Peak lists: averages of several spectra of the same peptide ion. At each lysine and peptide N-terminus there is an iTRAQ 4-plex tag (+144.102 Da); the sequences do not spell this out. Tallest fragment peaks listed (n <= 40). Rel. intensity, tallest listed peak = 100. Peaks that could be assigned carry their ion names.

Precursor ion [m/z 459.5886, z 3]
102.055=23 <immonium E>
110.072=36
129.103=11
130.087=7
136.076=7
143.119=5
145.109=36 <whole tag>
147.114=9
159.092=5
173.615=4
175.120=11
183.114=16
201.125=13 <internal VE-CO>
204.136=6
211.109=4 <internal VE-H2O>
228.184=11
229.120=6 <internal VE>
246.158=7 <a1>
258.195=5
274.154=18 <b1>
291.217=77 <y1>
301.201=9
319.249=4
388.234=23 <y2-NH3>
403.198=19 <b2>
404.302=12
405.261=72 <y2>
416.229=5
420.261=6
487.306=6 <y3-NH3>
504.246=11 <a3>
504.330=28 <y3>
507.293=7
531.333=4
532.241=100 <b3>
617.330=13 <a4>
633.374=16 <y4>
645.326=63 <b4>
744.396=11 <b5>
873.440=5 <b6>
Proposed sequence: EEELVEVNK (prob. 0.99)
Formula: C54[13C]6H101N13[15N]2O21
Monoisotopic mass: 1375.7438 Da
Cleavages seen: 8 of 8
Residues whose order the peaks leave open: none

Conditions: Taxonomy: Plasmodium falciparum. Precursor fragmentation: HCD.